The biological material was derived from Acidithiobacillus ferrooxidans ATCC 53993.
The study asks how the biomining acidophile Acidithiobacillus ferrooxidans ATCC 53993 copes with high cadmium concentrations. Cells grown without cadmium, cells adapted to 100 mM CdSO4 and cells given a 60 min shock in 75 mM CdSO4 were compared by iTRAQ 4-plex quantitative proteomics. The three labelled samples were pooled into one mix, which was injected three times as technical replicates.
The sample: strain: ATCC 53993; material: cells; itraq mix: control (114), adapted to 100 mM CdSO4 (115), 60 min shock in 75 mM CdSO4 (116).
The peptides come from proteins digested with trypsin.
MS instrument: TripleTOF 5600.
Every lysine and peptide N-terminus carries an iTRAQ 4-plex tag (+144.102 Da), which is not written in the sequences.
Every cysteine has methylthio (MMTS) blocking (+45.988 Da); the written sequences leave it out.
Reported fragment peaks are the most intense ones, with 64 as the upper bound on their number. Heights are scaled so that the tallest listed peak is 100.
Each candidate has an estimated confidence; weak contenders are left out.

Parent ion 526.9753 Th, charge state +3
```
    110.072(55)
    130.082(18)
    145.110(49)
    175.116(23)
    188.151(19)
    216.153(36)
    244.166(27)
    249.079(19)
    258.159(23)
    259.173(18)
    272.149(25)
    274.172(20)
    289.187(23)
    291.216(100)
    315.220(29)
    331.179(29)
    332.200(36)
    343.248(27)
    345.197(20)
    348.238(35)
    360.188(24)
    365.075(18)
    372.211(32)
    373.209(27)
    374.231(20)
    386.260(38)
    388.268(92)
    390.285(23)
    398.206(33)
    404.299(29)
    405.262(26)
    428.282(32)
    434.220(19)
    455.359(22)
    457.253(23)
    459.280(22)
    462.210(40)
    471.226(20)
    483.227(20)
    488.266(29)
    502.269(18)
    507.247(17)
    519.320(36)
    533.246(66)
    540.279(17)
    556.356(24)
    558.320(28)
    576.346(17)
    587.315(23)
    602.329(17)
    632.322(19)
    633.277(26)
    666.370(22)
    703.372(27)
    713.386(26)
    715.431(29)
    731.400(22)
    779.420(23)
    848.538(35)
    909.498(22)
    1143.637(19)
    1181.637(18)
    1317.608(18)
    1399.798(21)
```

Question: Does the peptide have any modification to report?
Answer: None.

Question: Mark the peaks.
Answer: 291.216 is y1; 390.285 is y2; 848.538 is y5; 331.179 is b2; 462.210 is b3; 533.246 is b4; 632.322 is b5; 731.400 is b6; 713.386 is b6-18; 188.151 is a1; 434.220 is a3; 145.110 is tag ion

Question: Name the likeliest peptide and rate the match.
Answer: ADMAVVADKVK (almost certain)